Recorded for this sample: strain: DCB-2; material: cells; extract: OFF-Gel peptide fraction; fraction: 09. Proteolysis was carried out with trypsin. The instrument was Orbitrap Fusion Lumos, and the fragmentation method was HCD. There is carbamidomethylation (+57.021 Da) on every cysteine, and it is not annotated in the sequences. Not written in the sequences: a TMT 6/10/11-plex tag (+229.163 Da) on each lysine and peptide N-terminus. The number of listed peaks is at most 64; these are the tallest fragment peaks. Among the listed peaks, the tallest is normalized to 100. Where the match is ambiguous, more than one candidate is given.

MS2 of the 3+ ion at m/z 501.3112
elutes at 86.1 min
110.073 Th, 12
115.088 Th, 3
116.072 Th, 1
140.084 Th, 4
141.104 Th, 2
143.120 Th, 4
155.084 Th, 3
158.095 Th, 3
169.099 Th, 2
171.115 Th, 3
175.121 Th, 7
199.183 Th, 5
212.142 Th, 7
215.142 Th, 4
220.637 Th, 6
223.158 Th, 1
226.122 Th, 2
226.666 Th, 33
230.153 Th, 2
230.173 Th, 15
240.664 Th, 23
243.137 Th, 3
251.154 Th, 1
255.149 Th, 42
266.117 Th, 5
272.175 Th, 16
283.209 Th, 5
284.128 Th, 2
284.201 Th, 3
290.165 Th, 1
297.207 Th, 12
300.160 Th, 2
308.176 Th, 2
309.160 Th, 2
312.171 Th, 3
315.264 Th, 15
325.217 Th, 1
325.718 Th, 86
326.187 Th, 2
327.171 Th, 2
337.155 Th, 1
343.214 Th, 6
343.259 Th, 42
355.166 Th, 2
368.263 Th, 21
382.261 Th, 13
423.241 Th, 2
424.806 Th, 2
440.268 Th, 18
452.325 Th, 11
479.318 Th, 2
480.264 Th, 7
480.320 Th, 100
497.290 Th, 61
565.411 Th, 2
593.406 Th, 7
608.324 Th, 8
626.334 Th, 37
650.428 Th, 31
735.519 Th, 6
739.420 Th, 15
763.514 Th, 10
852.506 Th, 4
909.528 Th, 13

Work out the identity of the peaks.
480.320 = b(2) | 325.718 = b(4)^2+ | 497.290 = y(5) | 343.259 = b(1) | 255.149 = y(2)-NH3 | 626.334 = y(6) | 650.428 = b(4) | 240.664 = b(2)^2+ | 440.268 = y(4) | 272.175 = y(2) | 739.420 = y(7) | 315.264 = a(1) | 230.173 = cleaved tag | 382.261 = b(5)^2+ | 909.528 = y(9) | 110.073 = H immonium | 297.207 = b(3)^2+ | 452.325 = a(2) | 763.514 = b(5) | 608.324 = y(6)-H2O | 593.406 = b(3) | 175.121 = y(1) | 480.264 = y(5)-NH3 | 343.214 = y(3) | 220.637 = y(4)^2+ | 735.519 = a(5) | 266.117 = int EGP-H2O | 852.506 = y(8) | 143.120 = int IG-CO | 215.142 = int IE-CO | 158.095 = y(1)-NH3 | 171.115 = int IG | 243.137 = int IE | 155.084 = int GP | 284.201 = int IGL | 284.128 = int EGP | 423.241 = y(4)-NH3 | 565.411 = a(3) | 326.187 = y(3)-NH3 | 226.122 = int GPA | 355.166 = int EGPA | 169.099 = int PA | 141.104 = int PA-CO | 308.176 = int HIG | 300.160 = int IEG | 251.154 = int HI | 223.158 = int HI-CO

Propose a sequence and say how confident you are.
{"IHIGLIEGPAPR": "confident"}

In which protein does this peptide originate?
Transcriptional regulator, LysR family (Dhaf_0263, B8G0R2), residues 141 to 152.

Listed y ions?
y1, y2, y3, y4, y5, y6, y7, y8 and y9.

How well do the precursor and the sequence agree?
The calculated m/z comes out at 501.3066, for an error of +9.2 ppm.

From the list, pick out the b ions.
b1, b2, b3, b4 and b5.